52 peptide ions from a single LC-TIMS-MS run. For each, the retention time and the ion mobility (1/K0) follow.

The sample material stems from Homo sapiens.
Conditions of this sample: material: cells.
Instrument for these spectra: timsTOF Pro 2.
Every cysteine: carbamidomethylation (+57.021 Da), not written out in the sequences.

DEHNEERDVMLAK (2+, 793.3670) RT 39.8 min; 1/K0 = 1.043
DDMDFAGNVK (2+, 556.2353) RT 57.7 min; 1/K0 = 0.832
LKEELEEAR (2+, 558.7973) RT 35.4 min; 1/K0 = 0.864
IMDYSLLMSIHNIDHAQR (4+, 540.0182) RT 90.0 min; 1/K0 = 0.817
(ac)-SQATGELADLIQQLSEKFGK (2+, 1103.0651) RT 107.7 min; 1/K0 = 1.215
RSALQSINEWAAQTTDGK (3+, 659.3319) RT 77.6 min; 1/K0 = 0.817
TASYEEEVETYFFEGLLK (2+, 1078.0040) RT 113.3 min; 1/K0 = 1.175
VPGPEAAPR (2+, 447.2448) RT 35.3 min; 1/K0 = 0.762
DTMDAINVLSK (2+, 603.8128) RT 78.5 min; 1/K0 = 0.893
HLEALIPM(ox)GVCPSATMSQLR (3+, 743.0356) RT 89.2 min; 1/K0 = 0.882
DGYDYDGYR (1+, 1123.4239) RT 51.4 min; 1/K0 = 1.471
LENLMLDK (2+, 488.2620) RT 59.3 min; 1/K0 = 0.803
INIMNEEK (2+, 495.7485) RT 45.4 min; 1/K0 = 0.825
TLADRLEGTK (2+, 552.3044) RT 42.0 min; 1/K0 = 0.860
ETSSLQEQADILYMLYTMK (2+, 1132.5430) RT 111.9 min; 1/K0 = 1.220
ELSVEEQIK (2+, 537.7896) RT 52.9 min; 1/K0 = 0.843
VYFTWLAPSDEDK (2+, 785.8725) RT 93.5 min; 1/K0 = 1.013
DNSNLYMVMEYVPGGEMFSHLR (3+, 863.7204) RT 110.6 min; 1/K0 = 0.963
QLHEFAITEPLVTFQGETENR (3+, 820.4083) RT 94.2 min; 1/K0 = 0.924
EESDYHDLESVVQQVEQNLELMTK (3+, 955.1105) RT 116.9 min; 1/K0 = 0.961
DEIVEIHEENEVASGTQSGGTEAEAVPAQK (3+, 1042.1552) RT 69.5 min; 1/K0 = 1.009
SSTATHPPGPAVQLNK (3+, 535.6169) RT 42.2 min; 1/K0 = 0.740
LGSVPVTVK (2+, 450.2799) RT 49.3 min; 1/K0 = 0.761
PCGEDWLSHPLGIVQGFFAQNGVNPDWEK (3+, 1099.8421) RT 113.7 min; 1/K0 = 1.032
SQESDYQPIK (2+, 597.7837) RT 40.1 min; 1/K0 = 0.865
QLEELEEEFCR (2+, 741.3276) RT 80.0 min; 1/K0 = 0.969
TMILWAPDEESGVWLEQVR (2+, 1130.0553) RT 108.0 min; 1/K0 = 1.202
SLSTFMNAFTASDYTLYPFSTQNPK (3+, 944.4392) RT 111.7 min; 1/K0 = 1.058
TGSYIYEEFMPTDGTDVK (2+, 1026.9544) RT 93.9 min; 1/K0 = 1.160
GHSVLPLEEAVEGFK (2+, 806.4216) RT 89.6 min; 1/K0 = 1.035
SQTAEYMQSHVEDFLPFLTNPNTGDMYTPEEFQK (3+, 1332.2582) RT 108.6 min; 1/K0 = 1.139
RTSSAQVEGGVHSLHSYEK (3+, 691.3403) RT 38.2 min; 1/K0 = 0.964
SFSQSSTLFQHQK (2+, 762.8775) RT 48.1 min; 1/K0 = 1.034
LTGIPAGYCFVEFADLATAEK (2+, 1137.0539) RT 109.1 min; 1/K0 = 1.220
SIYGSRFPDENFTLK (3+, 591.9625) RT 80.1 min; 1/K0 = 0.791
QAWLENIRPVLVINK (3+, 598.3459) RT 93.9 min; 1/K0 = 0.803
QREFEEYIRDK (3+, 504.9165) RT 46.2 min; 1/K0 = 0.765
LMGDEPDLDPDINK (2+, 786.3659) RT 73.7 min; 1/K0 = 0.999
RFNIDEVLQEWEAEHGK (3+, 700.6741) RT 94.6 min; 1/K0 = 0.906
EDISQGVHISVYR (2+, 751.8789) RT 63.9 min; 1/K0 = 1.025
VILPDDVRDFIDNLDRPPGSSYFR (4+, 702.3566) RT 109.0 min; 1/K0 = 0.929
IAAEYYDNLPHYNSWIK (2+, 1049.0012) RT 88.9 min; 1/K0 = 1.196
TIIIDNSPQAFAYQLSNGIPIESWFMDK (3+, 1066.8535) RT 116.9 min; 1/K0 = 1.064
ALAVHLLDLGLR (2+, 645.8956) RT 92.9 min; 1/K0 = 0.988
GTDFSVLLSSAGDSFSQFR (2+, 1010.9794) RT 107.4 min; 1/K0 = 1.141
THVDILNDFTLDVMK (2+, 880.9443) RT 99.6 min; 1/K0 = 1.096
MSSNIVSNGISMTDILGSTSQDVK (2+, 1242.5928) RT 100.4 min; 1/K0 = 1.280
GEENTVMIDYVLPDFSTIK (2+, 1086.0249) RT 108.5 min; 1/K0 = 1.186
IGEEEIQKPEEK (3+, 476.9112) RT 39.7 min; 1/K0 = 0.779
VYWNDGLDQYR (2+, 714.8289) RT 75.7 min; 1/K0 = 0.957
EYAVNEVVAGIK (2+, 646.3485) RT 75.5 min; 1/K0 = 0.920
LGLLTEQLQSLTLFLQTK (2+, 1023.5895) RT 116.1 min; 1/K0 = 1.203